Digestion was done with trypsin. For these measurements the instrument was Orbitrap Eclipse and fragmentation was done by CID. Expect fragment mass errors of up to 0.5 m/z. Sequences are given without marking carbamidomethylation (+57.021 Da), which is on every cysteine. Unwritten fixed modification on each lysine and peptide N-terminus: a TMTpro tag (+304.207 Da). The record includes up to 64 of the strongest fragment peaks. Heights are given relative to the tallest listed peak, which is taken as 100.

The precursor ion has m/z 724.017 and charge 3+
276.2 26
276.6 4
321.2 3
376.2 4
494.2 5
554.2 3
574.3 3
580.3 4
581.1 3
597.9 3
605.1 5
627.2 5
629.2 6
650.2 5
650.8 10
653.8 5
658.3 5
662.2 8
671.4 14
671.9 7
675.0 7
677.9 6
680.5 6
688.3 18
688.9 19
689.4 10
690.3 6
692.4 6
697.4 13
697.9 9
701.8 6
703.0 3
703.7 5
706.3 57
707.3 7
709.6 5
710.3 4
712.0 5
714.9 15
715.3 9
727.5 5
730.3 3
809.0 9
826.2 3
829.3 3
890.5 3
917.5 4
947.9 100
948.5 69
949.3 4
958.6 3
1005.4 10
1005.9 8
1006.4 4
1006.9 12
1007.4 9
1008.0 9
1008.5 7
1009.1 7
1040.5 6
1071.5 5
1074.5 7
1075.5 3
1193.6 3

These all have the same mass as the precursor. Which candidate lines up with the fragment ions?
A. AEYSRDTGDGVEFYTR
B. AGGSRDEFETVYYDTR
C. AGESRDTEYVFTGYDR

AGGSRDEFETVYYDTR, labeled B.

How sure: 99%
Identified fragments: 276.2 -> y(2), 554.2 -> y(4), 917.5 -> y(7), 1193.6 -> y(9), 662.2 -> y(10)++, 376.2 -> b(1), 677.9 -> b(10)++, 727.5 -> b(11)++, 809.0 -> b(12)++, 890.5 -> b(13)++, 947.9 -> b(14)++, 715.3 -> b(5)-H2O